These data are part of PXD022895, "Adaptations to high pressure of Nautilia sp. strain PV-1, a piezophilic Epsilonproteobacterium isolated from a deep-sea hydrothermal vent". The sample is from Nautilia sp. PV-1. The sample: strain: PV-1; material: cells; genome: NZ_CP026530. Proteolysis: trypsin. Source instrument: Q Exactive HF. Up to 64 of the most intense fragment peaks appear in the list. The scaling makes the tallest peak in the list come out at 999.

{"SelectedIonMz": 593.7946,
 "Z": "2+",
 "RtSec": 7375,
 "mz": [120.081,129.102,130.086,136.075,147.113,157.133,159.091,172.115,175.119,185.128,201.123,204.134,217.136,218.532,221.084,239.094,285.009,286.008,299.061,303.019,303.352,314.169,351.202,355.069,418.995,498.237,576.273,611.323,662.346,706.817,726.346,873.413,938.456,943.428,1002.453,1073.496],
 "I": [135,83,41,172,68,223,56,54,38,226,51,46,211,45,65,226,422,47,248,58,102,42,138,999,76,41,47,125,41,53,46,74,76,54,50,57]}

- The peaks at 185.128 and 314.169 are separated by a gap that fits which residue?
  The difference is 129.041, which corresponds to glutamate (E), residue mass 129.043.

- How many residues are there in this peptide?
  10 residues long.

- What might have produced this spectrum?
  IAEFDIM[+15.9949]FGK [99%]

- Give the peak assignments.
  147.11 -> y1, 204.13 -> y2, 351.20 -> y3, 498.24 -> y4, 611.32 -> y5, 726.35 -> y6, 873.41 -> y7, 1002.45 -> y8, 1073.50 -> y9, 185.13 -> b2, 314.17 -> b3, 129.10 -> y1-H2O, 130.09 -> y1-NH3, 662.35 -> y6-CH4SO, 938.46 -> y8-CH4SO, 157.13 -> a2, 120.08 -> imm. F